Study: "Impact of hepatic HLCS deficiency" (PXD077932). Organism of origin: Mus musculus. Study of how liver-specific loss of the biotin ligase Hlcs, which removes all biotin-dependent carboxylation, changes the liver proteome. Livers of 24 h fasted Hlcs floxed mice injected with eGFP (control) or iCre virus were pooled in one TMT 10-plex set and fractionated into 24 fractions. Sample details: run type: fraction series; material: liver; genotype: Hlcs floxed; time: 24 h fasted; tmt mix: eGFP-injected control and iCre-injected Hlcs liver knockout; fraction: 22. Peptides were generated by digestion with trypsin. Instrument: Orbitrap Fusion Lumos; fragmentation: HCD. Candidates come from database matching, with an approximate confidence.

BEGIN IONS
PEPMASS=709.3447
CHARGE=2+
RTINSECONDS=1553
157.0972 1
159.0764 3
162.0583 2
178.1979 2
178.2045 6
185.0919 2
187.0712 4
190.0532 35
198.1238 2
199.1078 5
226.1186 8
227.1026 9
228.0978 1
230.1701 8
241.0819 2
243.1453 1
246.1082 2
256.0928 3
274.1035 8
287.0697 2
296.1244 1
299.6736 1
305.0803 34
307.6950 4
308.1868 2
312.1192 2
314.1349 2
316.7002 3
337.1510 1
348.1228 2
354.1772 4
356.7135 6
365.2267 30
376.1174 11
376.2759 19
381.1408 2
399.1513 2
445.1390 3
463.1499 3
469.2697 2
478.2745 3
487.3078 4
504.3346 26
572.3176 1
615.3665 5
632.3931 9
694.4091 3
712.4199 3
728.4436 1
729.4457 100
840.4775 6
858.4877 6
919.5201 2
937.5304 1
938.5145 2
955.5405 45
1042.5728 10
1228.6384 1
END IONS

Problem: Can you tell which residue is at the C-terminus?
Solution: K, lysine.

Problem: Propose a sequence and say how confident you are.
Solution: (ac)-M(ox)DASPEPQQK(tmt) (0.99)

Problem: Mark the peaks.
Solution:
729.4457 → y4
955.5405 → y6
190.0532 → b1
305.0803 → b2
504.3346 → y2
376.2759 → y1
376.1174 → b3
1042.5728 → y7
632.3931 → y3
227.1026 → internal PE
274.1035 → internal DAS
230.1701 → whole tag
226.1186 → internal PQ
858.4877 → y5
840.4775 → y5-H2O
615.3665 → y3-NH3
199.1078 → internal PE-CO
187.0712 → internal DA
487.3078 → y2-NH3
354.1772 → internal PQQ
463.1499 → b4
159.0764 → internal AS
445.1390 → b4-H2O
712.4199 → y4-NH3
478.2745 → y6^2
256.0928 → internal DAS-H2O
241.0819 → b2-CH4SO
314.1349 → internal SPE
938.5145 → y6-NH3
399.1513 → b4-CH4SO
162.0583 → a1
198.1238 → internal PQ-CO
287.0697 → b2-H2O
348.1228 → a3
185.0919 → internal SP
312.1192 → b3-CH4SO
469.2697 → y6-H2O^2
296.1244 → internal SPE-H2O
157.0972 → internal SP-CO
937.5304 → y6-H2O
1228.6384 → y9

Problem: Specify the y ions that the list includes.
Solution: y1, y2, y3, y4, y5, y6, y7 and y9.

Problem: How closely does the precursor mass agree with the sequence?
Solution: The computed m/z is 709.3452; the error is therefore -0.7 ppm.

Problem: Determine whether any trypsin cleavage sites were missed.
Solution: There are none.